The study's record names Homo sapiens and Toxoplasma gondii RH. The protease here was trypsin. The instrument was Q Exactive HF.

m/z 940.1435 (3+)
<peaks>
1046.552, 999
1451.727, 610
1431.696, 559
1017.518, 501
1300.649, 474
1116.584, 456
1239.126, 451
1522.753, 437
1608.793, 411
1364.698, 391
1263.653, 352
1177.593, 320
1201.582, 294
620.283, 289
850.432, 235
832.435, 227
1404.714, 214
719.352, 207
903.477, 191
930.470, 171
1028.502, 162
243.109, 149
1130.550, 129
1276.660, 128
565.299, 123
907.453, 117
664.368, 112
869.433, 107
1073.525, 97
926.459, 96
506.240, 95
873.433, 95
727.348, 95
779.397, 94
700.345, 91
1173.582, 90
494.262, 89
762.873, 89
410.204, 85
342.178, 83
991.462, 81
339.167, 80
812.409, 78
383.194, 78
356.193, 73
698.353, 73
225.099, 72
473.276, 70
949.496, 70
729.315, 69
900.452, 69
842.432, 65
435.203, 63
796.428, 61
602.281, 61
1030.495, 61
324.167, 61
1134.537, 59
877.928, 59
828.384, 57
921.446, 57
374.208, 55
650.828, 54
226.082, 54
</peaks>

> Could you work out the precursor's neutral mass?
2817.409 Da [(m/z − 1.00728) × 3].

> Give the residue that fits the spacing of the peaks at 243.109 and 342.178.
The difference is 99.069, which corresponds to valine (V), residue mass 99.068.

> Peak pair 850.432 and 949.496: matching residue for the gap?
The two peaks differ by 99.064; this matches valine (V), residue mass 99.068.

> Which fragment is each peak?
{"y(4)": 494.262, "y(5) +A": 565.299, "y(6) +V": 664.368, "y(7) +D": 779.397, "y(8) +A": 850.432, "y(9) +V": 949.496, "y(10) +P": 1046.552, "y(11) +M": 1177.593, "y(12) +V": 1276.660, "y(14) +GA": 1404.714, "y(16) +GF": 1608.793, "y(17)(2+) +H": 873.433, "y(23)(2+)": 1239.126, "b(2) +QN": 243.109, "b(3) +V": 342.178, "b(2)-H2O": 225.099, "b(2)-NH3": 226.082, "b(3)-H2O": 324.167, "b(6)-NH3": 698.353, "b(7)-H2O": 796.428, "b(13)-H2O(2+)": 727.348, "b(14)-H2O(2+)": 762.873, "b(15)-H2O(2+)": 812.409, "b(16)-H2O(2+)": 877.928, "b(17)-H2O(2+)": 926.459, "int(PIY)": 374.208, "int(PVAD)": 383.194, "int(VPIY)": 473.276}

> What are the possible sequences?
QNVPIYVVC(+57.02)HGFGAVMPVADVAFAEK
Chance of being right: 99%

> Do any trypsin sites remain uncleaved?
Missed cleavages: none.